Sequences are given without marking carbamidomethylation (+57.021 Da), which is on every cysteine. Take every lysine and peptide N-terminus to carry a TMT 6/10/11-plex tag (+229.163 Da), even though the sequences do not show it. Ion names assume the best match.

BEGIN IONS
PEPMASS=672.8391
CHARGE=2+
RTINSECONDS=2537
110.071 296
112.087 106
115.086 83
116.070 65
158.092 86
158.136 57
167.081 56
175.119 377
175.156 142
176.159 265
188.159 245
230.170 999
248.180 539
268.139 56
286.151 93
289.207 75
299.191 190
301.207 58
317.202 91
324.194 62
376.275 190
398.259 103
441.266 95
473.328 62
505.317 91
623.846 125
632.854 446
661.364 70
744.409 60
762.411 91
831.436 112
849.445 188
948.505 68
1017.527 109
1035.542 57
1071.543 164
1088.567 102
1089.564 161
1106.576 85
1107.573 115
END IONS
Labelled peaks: 230.170 -> whole tag; 175.119 -> y1; 849.445 -> y8; 623.846 -> prec-H3PO4++; 831.436 -> b7-H3PO4; 112.087 -> R-NH3 immonium; 398.259 -> b2-H3PO4; 286.151 -> y2-NH3; 762.411 -> y7; 158.092 -> y1-NH3; 661.364 -> y6; 948.505 -> y9; 744.409 -> b6-H3PO4
Suggested sequence: S(+79.97)VSTTGSLQR [0.99]
Modifications: phosphorylation on S1
Calculated monoisotopic mass: 1343.6649 Da
Intensity explained: 39%
Backbone bonds with an ion: 5 of 9
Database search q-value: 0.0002
Organism: Homo sapiens
Observed mass: 1343.664 Da

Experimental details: Species of origin: Homo sapiens. Conditions of this sample: strain: KKU-213; material: biliary tract cancer cells; extract: IMAC phosphopeptide enrichment. Enzyme: trypsin. Recorded on Q Exactive.